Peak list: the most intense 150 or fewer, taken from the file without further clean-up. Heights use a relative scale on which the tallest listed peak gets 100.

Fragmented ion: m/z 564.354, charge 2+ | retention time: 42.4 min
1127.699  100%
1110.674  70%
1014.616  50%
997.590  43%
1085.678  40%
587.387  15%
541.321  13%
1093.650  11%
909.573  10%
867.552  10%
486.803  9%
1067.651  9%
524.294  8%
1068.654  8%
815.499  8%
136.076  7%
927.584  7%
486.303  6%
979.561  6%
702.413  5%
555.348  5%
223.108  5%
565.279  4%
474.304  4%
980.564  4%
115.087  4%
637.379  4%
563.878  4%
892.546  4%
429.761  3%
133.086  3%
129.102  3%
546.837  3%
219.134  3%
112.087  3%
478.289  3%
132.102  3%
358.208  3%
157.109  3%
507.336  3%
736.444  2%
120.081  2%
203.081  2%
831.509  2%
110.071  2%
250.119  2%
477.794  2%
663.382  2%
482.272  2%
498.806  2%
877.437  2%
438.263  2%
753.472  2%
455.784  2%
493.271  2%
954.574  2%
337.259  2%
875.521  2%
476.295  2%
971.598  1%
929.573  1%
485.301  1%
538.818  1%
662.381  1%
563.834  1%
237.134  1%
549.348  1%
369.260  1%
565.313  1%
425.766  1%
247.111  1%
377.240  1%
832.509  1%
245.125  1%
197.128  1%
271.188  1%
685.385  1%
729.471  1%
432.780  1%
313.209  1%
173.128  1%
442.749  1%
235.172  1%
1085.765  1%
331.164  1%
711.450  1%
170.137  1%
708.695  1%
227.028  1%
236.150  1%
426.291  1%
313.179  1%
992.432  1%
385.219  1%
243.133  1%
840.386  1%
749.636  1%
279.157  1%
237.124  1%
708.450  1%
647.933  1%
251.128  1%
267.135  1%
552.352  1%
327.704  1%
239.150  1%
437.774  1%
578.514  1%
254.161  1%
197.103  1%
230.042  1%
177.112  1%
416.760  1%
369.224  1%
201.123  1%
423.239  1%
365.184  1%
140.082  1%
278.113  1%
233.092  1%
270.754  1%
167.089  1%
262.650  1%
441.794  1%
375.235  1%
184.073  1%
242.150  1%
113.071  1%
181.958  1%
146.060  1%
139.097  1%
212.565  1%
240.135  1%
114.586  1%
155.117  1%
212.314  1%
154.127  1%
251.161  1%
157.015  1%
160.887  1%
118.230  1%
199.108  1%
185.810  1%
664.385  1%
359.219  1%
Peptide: RRLDIVRSL
ID confidence: 99%
Molecular formula: C48H90N18O13
Calculated mass: 1126.6935 Da
Protein match: von Hippel-Lindau disease tumor suppressor (VHL, P40337)
Taxon: Homo sapiens
Order not fixed by the main ion series: none
Peak labels:
1127.699,prec+
587.387,y5+
541.321,b4+
909.573,b7+
524.294,b4-NH3+
815.499,y7+
486.303,y8++
702.413,y6+
555.348,prec-H2O++
474.304,y4+
637.379,b5-NH3+
892.546,b7-NH3+
219.134,y2+
112.087,imm(R-NH3)
132.102,y1+
358.208,y3-NH3+
736.444,b6-NH3+
477.794,y8-NH3++
498.806,b8++
753.472,b6+
954.574,y8-NH3+
971.598,y8+
369.260,IVR internal
377.240,b6++
685.385,y6-NH3+
313.209,b2+
426.291,b3+
385.219,RLD internal
327.704,b5++
201.123,y2-H2O+
262.650,b4-NH3++
375.235,y3+

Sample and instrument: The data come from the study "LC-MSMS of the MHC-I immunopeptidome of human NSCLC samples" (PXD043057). The sample derives from Homo sapiens. Experimental condition: material: lung tumor tissue; clinical group: non-small cell lung carcinoma; extract: MHC class I immunoprecipitation (W6/32), eluted peptides. Enzyme field: none; sample not digested. Spectra were acquired on orbitrap.